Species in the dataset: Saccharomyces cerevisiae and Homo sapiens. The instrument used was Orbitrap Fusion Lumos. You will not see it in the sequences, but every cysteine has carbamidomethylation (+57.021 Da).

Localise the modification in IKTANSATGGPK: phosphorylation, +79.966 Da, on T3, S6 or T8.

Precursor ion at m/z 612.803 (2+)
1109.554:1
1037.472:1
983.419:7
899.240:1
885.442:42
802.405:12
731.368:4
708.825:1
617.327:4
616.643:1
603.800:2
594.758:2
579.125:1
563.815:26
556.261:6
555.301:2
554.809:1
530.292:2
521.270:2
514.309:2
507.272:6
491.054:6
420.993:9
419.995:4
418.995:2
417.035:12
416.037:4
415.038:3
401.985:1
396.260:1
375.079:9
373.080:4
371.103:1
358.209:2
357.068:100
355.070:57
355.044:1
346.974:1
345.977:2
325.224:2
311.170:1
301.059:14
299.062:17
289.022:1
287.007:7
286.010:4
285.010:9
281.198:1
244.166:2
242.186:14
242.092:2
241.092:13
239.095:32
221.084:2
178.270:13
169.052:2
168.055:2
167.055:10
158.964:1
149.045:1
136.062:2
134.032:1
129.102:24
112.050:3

Site assignment: T3 (IKT(+79.97)ANSATGGPK). Looking at y7 at 617.327, y8 at 731.368 and y9 at 802.405, the match is with T3, not with S6. y7 at 617.327, y8 at 731.368 and y9 at 802.405 can be explained by T3 but not by T8.

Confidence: 0.99
Ions assigned: 129.10: y1-H2O | 242.19: b2 | 244.17: y2 | 325.22: b3-H3PO4 | 358.21: y4 | 396.26: b4-H3PO4 | 507.27: y11-H3PO4++ | 530.29: y6 | 556.26: y11++ | 563.82: p-H3PO4++ | 603.80: p-H2O++ | 617.33: y7 | 731.37: y8 | 802.41: y9 | 885.44: y10-H3PO4 | 983.42: y10